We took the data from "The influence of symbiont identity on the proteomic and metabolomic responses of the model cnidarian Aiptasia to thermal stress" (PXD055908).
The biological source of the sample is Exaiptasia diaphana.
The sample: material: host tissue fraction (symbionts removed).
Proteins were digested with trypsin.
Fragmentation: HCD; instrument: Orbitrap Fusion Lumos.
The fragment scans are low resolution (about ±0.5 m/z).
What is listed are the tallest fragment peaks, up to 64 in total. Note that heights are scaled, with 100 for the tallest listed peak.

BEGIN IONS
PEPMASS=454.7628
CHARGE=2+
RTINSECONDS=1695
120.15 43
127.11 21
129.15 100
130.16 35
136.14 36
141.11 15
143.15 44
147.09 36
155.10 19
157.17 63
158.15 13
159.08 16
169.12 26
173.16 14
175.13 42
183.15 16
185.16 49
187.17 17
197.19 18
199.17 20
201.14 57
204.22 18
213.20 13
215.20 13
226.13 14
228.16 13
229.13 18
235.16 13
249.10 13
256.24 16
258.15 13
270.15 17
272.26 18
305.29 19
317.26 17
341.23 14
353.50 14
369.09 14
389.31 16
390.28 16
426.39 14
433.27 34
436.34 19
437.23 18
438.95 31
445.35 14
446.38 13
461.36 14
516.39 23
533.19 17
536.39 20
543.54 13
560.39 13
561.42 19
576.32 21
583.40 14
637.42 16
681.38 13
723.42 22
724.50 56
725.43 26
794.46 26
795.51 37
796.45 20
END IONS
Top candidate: LASTFITR (99%)
Elemental formula: C41H69N11O12; Calculated mass: 907.5127 Da; Precursor error: -1.8 ppm; Matched intensity: 27%; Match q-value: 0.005; Source protein: Apoptosis inhibitor 5 (A0A913XP75); Neutral mass: 907.511 Da; Order taken from the database: I6-T7
Peaks accounted for: 157.17 a2; 724.50 y6; 185.16 b2; 120.15 imm F; 175.13 y1; 795.51 y7; 725.43 y6 13C; 796.45 y7 13C; 536.39 y4; 272.26 b3; 389.31 y3; 637.42 y5